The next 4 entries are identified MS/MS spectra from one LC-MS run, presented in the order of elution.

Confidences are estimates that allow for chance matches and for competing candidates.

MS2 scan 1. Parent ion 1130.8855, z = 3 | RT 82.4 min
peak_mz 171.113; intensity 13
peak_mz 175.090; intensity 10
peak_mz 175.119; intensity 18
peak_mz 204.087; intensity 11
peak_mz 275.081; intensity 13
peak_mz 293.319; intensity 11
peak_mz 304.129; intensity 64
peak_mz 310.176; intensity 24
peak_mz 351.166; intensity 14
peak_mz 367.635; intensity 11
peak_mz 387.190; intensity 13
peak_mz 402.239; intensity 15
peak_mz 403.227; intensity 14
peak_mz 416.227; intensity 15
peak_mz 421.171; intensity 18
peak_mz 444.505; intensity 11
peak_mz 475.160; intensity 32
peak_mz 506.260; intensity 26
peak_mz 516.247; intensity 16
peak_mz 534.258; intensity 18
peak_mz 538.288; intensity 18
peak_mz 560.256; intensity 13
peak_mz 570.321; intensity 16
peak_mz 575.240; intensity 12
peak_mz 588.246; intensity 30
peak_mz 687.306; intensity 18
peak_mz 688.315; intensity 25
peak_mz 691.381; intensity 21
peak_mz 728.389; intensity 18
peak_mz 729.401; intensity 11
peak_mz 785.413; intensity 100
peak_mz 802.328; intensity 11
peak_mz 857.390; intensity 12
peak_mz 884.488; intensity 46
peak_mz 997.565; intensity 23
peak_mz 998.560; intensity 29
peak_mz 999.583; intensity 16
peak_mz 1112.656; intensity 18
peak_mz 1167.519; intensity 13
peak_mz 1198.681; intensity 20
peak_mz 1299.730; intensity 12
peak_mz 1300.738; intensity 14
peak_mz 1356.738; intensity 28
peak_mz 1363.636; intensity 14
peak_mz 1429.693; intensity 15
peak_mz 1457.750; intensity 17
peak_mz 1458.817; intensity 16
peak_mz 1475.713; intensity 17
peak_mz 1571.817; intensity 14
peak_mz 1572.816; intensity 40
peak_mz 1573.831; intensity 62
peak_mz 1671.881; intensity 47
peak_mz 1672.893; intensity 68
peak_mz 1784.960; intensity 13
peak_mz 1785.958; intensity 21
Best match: IGSEFPGAQVTIKPDKDDEPVFYFGDVEYK
ID confidence: 90%
Peak annotations:
peak_mz 171.113; intensity 13; ion b2
peak_mz 175.090; intensity 10; ion ?
peak_mz 175.119; intensity 18; ion ?
peak_mz 204.087; intensity 11; ion ?
peak_mz 275.081; intensity 13; ion ?
peak_mz 293.319; intensity 11; ion ?
peak_mz 304.129; intensity 64; ion ?
peak_mz 310.176; intensity 24; ion y2
peak_mz 351.166; intensity 14; ion ?
peak_mz 367.635; intensity 11; ion ?
peak_mz 387.190; intensity 13; ion b4
peak_mz 402.239; intensity 15; ion ?
peak_mz 403.227; intensity 14; ion ?
peak_mz 416.227; intensity 15; ion ?
peak_mz 421.171; intensity 18; ion ?
peak_mz 444.505; intensity 11; ion ?
peak_mz 475.160; intensity 32; ion ?
peak_mz 506.260; intensity 26; ion a5
peak_mz 516.247; intensity 16; ion b5-H2O
peak_mz 534.258; intensity 18; ion b5
peak_mz 538.288; intensity 18; ion y4
peak_mz 560.256; intensity 13; ion ?
peak_mz 570.321; intensity 16; ion ?
peak_mz 575.240; intensity 12; ion ?
peak_mz 588.246; intensity 30; ion ?
peak_mz 687.306; intensity 18; ion ?
peak_mz 688.315; intensity 25; ion ?
peak_mz 691.381; intensity 21; ion ?
peak_mz 728.389; intensity 18; ion ?
peak_mz 729.401; intensity 11; ion ?
peak_mz 785.413; intensity 100; ion ?
peak_mz 802.328; intensity 11; ion ?
peak_mz 857.390; intensity 12; ion y7
peak_mz 884.488; intensity 46; ion ?
peak_mz 997.565; intensity 23; ion ?
peak_mz 998.560; intensity 29; ion ?
peak_mz 999.583; intensity 16; ion ?
peak_mz 1112.656; intensity 18; ion ?
peak_mz 1167.519; intensity 13; ion y9
peak_mz 1198.681; intensity 20; ion ?
peak_mz 1299.730; intensity 12; ion ?
peak_mz 1300.738; intensity 14; ion ?
peak_mz 1356.738; intensity 28; ion ?
peak_mz 1363.636; intensity 14; ion y11
peak_mz 1429.693; intensity 15; ion ?
peak_mz 1457.750; intensity 17; ion ?
peak_mz 1458.817; intensity 16; ion ?
peak_mz 1475.713; intensity 17; ion ?
peak_mz 1571.817; intensity 14; ion ?
peak_mz 1572.816; intensity 40; ion ?
peak_mz 1573.831; intensity 62; ion ?
peak_mz 1671.881; intensity 47; ion ?
peak_mz 1672.893; intensity 68; ion ?
peak_mz 1784.960; intensity 13; ion ?
peak_mz 1785.958; intensity 21; ion ?
Likely interfering peptide: GGC[Carbamidomethyl]EAIVDTGTSLIVGPVEEVR (2+), giving 175.119 = y1, 275.081 = b3, 403.227 = y3, 475.160 = b5, 588.246 = b6, 728.389 = y6, 785.413 = y7, 884.488 = y8, 997.565 = y9

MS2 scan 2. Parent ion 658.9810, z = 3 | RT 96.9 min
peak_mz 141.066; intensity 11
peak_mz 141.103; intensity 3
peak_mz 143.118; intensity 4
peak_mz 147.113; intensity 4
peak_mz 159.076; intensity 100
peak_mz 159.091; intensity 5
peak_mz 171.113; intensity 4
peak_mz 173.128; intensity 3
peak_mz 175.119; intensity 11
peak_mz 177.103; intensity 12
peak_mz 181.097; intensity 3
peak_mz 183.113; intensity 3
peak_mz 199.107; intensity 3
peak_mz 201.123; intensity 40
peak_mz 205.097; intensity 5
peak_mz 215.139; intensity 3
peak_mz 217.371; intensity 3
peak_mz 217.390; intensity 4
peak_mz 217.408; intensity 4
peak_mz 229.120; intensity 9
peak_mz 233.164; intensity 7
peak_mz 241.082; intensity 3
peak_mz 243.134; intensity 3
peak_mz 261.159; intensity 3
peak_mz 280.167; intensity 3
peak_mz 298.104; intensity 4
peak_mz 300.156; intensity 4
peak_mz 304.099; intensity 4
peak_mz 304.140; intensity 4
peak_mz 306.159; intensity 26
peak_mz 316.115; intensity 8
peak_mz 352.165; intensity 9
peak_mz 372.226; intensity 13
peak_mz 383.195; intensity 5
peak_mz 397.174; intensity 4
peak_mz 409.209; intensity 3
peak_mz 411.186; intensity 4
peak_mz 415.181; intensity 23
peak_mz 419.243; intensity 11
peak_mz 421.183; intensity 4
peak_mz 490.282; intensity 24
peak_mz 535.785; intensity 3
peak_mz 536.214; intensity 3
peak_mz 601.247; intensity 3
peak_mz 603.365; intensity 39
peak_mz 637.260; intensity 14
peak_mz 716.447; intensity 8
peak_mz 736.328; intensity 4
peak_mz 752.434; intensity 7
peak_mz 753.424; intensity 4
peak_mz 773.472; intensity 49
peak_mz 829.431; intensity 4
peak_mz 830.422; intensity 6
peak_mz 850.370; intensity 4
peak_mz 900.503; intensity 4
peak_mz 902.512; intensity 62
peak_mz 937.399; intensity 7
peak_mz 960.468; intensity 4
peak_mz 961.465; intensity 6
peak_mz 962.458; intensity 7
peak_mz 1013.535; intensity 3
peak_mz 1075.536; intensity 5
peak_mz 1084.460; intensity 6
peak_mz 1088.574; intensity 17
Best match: GFFIEPTVFSNVTDDMR
ID confidence: 99%
Peak annotations:
peak_mz 141.066; intensity 11; ion ?
peak_mz 141.103; intensity 3; ion ?
peak_mz 143.118; intensity 4; ion ?
peak_mz 147.113; intensity 4; ion ?
peak_mz 159.076; intensity 100; ion ?
peak_mz 159.091; intensity 5; ion ?
peak_mz 171.113; intensity 4; ion ?
peak_mz 173.128; intensity 3; ion ?
peak_mz 175.119; intensity 11; ion y1
peak_mz 177.103; intensity 12; ion a2
peak_mz 181.097; intensity 3; ion ?
peak_mz 183.113; intensity 3; ion ?
peak_mz 199.107; intensity 3; ion ?
peak_mz 201.123; intensity 40; ion ?
peak_mz 205.097; intensity 5; ion b2
peak_mz 215.139; intensity 3; ion ?
peak_mz 217.371; intensity 3; ion ?
peak_mz 217.390; intensity 4; ion ?
peak_mz 217.408; intensity 4; ion ?
peak_mz 229.120; intensity 9; ion ?
peak_mz 233.164; intensity 7; ion ?
peak_mz 241.082; intensity 3; ion ?
peak_mz 243.134; intensity 3; ion ?
peak_mz 261.159; intensity 3; ion ?
peak_mz 280.167; intensity 3; ion ?
peak_mz 298.104; intensity 4; ion ?
peak_mz 300.156; intensity 4; ion ?
peak_mz 304.099; intensity 4; ion ?
peak_mz 304.140; intensity 4; ion ?
peak_mz 306.159; intensity 26; ion y2
peak_mz 316.115; intensity 8; ion ?
peak_mz 352.165; intensity 9; ion b3
peak_mz 372.226; intensity 13; ion ?
peak_mz 383.195; intensity 5; ion ?
peak_mz 397.174; intensity 4; ion ?
peak_mz 409.209; intensity 3; ion ?
peak_mz 411.186; intensity 4; ion ?
peak_mz 415.181; intensity 23; ion ?
peak_mz 419.243; intensity 11; ion ?
peak_mz 421.183; intensity 4; ion y3
peak_mz 490.282; intensity 24; ion ?
peak_mz 535.785; intensity 3; ion ?
peak_mz 536.214; intensity 3; ion y4
peak_mz 601.247; intensity 3; ion ?
peak_mz 603.365; intensity 39; ion ?
peak_mz 637.260; intensity 14; ion y5
peak_mz 716.447; intensity 8; ion ?
peak_mz 736.328; intensity 4; ion y6
peak_mz 752.434; intensity 7; ion ?
peak_mz 753.424; intensity 4; ion ?
peak_mz 773.472; intensity 49; ion ?
peak_mz 829.431; intensity 4; ion ?
peak_mz 830.422; intensity 6; ion ?
peak_mz 850.370; intensity 4; ion y7
peak_mz 900.503; intensity 4; ion ?
peak_mz 902.512; intensity 62; ion ?
peak_mz 937.399; intensity 7; ion y8
peak_mz 960.468; intensity 4; ion ?
peak_mz 961.465; intensity 6; ion ?
peak_mz 962.458; intensity 7; ion ?
peak_mz 1013.535; intensity 3; ion ?
peak_mz 1075.536; intensity 5; ion ?
peak_mz 1084.460; intensity 6; ion ?
peak_mz 1088.574; intensity 17; ion ?

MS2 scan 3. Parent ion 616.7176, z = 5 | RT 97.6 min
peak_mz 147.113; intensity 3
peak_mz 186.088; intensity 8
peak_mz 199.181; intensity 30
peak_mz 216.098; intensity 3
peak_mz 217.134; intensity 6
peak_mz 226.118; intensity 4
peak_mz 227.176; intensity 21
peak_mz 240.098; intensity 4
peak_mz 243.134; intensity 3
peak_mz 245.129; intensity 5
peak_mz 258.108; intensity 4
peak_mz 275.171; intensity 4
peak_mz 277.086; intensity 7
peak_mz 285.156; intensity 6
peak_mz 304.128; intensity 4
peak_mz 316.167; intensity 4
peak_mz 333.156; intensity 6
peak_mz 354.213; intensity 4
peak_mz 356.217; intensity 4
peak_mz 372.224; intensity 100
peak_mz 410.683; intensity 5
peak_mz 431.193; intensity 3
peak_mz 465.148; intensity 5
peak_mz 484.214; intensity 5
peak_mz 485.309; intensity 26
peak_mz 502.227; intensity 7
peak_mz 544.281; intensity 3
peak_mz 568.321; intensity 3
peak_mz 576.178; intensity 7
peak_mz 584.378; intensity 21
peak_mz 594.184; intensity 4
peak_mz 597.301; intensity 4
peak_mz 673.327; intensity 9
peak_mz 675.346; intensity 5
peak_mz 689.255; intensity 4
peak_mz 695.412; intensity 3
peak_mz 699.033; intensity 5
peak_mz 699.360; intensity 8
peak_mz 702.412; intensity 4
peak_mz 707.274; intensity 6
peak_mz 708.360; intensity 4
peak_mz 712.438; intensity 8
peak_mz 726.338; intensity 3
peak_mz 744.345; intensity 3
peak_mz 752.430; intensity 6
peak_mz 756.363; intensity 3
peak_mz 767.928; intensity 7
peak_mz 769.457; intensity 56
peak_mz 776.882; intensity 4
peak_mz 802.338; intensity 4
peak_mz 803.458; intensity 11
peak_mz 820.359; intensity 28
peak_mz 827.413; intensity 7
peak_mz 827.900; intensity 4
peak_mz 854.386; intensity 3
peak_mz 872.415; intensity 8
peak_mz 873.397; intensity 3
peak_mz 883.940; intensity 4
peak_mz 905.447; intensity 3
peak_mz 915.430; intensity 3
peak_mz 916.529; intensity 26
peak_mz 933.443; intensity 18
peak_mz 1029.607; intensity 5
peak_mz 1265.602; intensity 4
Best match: TGGSQALEQLAGSLLTHALESHAEAFRER
ID confidence: 90%
Peak annotations:
peak_mz 147.113; intensity 3; ion ?
peak_mz 186.088; intensity 8; ion ?
peak_mz 199.181; intensity 30; ion ?
peak_mz 216.098; intensity 3; ion b3
peak_mz 217.134; intensity 6; ion ?
peak_mz 226.118; intensity 4; ion ?
peak_mz 227.176; intensity 21; ion ?
peak_mz 240.098; intensity 4; ion ?
peak_mz 243.134; intensity 3; ion ?
peak_mz 245.129; intensity 5; ion ?
peak_mz 258.108; intensity 4; ion ?
peak_mz 275.171; intensity 4; ion ?
peak_mz 277.086; intensity 7; ion ?
peak_mz 285.156; intensity 6; ion ?
peak_mz 304.128; intensity 4; ion ?
peak_mz 316.167; intensity 4; ion ?
peak_mz 333.156; intensity 6; ion ?
peak_mz 354.213; intensity 4; ion ?
peak_mz 356.217; intensity 4; ion ?
peak_mz 372.224; intensity 100; ion ?
peak_mz 410.683; intensity 5; ion ?
peak_mz 431.193; intensity 3; ion b5
peak_mz 465.148; intensity 5; ion ?
peak_mz 484.214; intensity 5; ion b6-H2O
peak_mz 485.309; intensity 26; ion ?
peak_mz 502.227; intensity 7; ion b6
peak_mz 544.281; intensity 3; ion ?
peak_mz 568.321; intensity 3; ion ?
peak_mz 576.178; intensity 7; ion ?
peak_mz 584.378; intensity 21; ion ?
peak_mz 594.184; intensity 4; ion ?
peak_mz 597.301; intensity 4; ion b7-H2O
peak_mz 673.327; intensity 9; ion ?
peak_mz 675.346; intensity 5; ion y18³⁺
peak_mz 689.255; intensity 4; ion ?
peak_mz 695.412; intensity 3; ion ?
peak_mz 699.033; intensity 5; ion y19³⁺
peak_mz 699.360; intensity 8; ion y12-H2O²⁺
peak_mz 702.412; intensity 4; ion ?
peak_mz 707.274; intensity 6; ion ?
peak_mz 708.360; intensity 4; ion y12²⁺
peak_mz 712.438; intensity 8; ion ?
peak_mz 726.338; intensity 3; ion b8-H2O
peak_mz 744.345; intensity 3; ion b8
peak_mz 752.430; intensity 6; ion ?
peak_mz 756.363; intensity 3; ion ?
peak_mz 767.928; intensity 7; ion ?
peak_mz 769.457; intensity 56; ion ?
peak_mz 776.882; intensity 4; ion y13²⁺
peak_mz 802.338; intensity 4; ion ?
peak_mz 803.458; intensity 11; ion ?
peak_mz 820.359; intensity 28; ion ?
peak_mz 827.413; intensity 7; ion y14²⁺
peak_mz 827.900; intensity 4; ion ?
peak_mz 854.386; intensity 3; ion b9-H2O
peak_mz 872.415; intensity 8; ion b9
peak_mz 873.397; intensity 3; ion ?
peak_mz 883.940; intensity 4; ion y15²⁺
peak_mz 905.447; intensity 3; ion ?
peak_mz 915.430; intensity 3; ion ?
peak_mz 916.529; intensity 26; ion ?
peak_mz 933.443; intensity 18; ion ?
peak_mz 1029.607; intensity 5; ion ?
peak_mz 1265.602; intensity 4; ion ?
Likely interfering peptide: LLEGMEM[Oxidation]IFGQVIPGAK (3+), giving 147.113 = y1, 227.176 = b2, 275.171 = y3, 356.217 = b3, 372.224 = y4, 485.309 = y5, 544.281 = b5, 584.378 = y6, 673.327 = b6, 712.438 = y7, 769.457 = y8, 820.359 = b7, 916.529 = y9, 933.443 = b8, 1029.607 = y10, 1265.602 = b11

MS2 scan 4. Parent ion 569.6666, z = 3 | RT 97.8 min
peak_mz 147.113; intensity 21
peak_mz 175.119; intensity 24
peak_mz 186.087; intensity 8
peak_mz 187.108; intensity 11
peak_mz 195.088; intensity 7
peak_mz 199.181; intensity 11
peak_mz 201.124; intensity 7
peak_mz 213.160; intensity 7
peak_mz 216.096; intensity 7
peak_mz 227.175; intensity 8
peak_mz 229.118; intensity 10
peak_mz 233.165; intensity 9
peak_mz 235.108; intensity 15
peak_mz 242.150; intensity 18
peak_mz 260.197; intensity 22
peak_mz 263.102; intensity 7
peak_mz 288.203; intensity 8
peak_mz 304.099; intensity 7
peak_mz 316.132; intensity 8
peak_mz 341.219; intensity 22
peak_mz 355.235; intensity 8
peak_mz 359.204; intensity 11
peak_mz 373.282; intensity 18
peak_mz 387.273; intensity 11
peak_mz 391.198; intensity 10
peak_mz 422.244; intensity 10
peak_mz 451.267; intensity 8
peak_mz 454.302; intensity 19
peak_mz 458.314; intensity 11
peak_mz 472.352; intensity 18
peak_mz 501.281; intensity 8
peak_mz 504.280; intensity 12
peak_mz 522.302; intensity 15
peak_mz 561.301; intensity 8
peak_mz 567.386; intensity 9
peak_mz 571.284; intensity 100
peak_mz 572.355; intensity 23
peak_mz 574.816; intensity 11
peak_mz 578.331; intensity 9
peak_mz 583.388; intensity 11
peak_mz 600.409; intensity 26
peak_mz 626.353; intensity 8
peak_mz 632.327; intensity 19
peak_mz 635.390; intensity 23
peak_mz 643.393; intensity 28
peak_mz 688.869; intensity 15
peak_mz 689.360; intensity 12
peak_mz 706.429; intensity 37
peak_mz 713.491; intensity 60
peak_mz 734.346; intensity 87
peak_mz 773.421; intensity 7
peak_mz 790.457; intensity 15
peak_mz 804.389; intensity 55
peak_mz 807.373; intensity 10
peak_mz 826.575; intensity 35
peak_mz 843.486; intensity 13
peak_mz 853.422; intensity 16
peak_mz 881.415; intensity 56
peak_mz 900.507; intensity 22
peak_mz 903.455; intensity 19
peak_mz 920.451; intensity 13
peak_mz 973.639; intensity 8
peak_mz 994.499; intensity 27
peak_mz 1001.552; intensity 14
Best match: RTTPDYFLLQVLLK
ID confidence: 99%
Peak annotations:
peak_mz 147.113; intensity 21; ion y1
peak_mz 175.119; intensity 24; ion ?
peak_mz 186.087; intensity 8; ion ?
peak_mz 187.108; intensity 11; ion ?
peak_mz 195.088; intensity 7; ion ?
peak_mz 199.181; intensity 11; ion int LL-CO
peak_mz 201.124; intensity 7; ion ?
peak_mz 213.160; intensity 7; ion int VL
peak_mz 216.096; intensity 7; ion ?
peak_mz 227.175; intensity 8; ion int LL
peak_mz 229.118; intensity 10; ion ?
peak_mz 233.165; intensity 9; ion ?
peak_mz 235.108; intensity 15; ion ?
peak_mz 242.150; intensity 18; ion int LQ
peak_mz 260.197; intensity 22; ion y2
peak_mz 263.102; intensity 7; ion ?
peak_mz 288.203; intensity 8; ion ?
peak_mz 304.099; intensity 7; ion ?
peak_mz 316.132; intensity 8; ion ?
peak_mz 341.219; intensity 22; ion int LQV
peak_mz 355.235; intensity 8; ion int LLQ
peak_mz 359.204; intensity 11; ion b3
peak_mz 373.282; intensity 18; ion y3
peak_mz 387.273; intensity 11; ion ?
peak_mz 391.198; intensity 10; ion ?
peak_mz 422.244; intensity 10; ion ?
peak_mz 451.267; intensity 8; ion ?
peak_mz 454.302; intensity 19; ion int LLQV
peak_mz 458.314; intensity 11; ion ?
peak_mz 472.352; intensity 18; ion y4
peak_mz 501.281; intensity 8; ion ?
peak_mz 504.280; intensity 12; ion ?
peak_mz 522.302; intensity 15; ion ?
peak_mz 561.301; intensity 8; ion ?
peak_mz 567.386; intensity 9; ion ?
peak_mz 571.284; intensity 100; ion b5
peak_mz 572.355; intensity 23; ion ?
peak_mz 574.816; intensity 11; ion ?
peak_mz 578.331; intensity 9; ion ?
peak_mz 583.388; intensity 11; ion ?
peak_mz 600.409; intensity 26; ion y5
peak_mz 626.353; intensity 8; ion ?
peak_mz 632.327; intensity 19; ion ?
peak_mz 635.390; intensity 23; ion ?
peak_mz 643.393; intensity 28; ion ?
peak_mz 688.869; intensity 15; ion ?
peak_mz 689.360; intensity 12; ion ?
peak_mz 706.429; intensity 37; ion ?
peak_mz 713.491; intensity 60; ion y6
peak_mz 734.346; intensity 87; ion b6
peak_mz 773.421; intensity 7; ion ?
peak_mz 790.457; intensity 15; ion ?
peak_mz 804.389; intensity 55; ion ?
peak_mz 807.373; intensity 10; ion ?
peak_mz 826.575; intensity 35; ion y7
peak_mz 843.486; intensity 13; ion ?
peak_mz 853.422; intensity 16; ion a7
peak_mz 881.415; intensity 56; ion b7
peak_mz 900.507; intensity 22; ion ?
peak_mz 903.455; intensity 19; ion ?
peak_mz 920.451; intensity 13; ion ?
peak_mz 973.639; intensity 8; ion y8
peak_mz 994.499; intensity 27; ion b8
peak_mz 1001.552; intensity 14; ion ?
Likely interfering peptide: FPAM[Oxidation]SLSGLFANAVLR (3+), giving 175.119 = y1, 288.203 = y2, 387.273 = y3, 572.355 = y5, 643.393 = y6, 790.457 = y7, 807.373 = b8, 920.451 = b9

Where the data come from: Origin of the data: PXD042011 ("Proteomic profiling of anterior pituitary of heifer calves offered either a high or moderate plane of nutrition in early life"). Source organism: Bos taurus. The study asks how an enhanced plane of nutrition in early life affects the anterior pituitary proteome of heifer calves. Calves were fed a high or moderate plane of nutrition from 3 to 21 weeks of age. Anterior pituitary tissue was then harvested for label-free proteomics. The sample: material: anterior pituitary; time: 21 weeks of age. The digest was prepared with trypsin. Instrument: Q Exactive HF; fragmentation: HCD.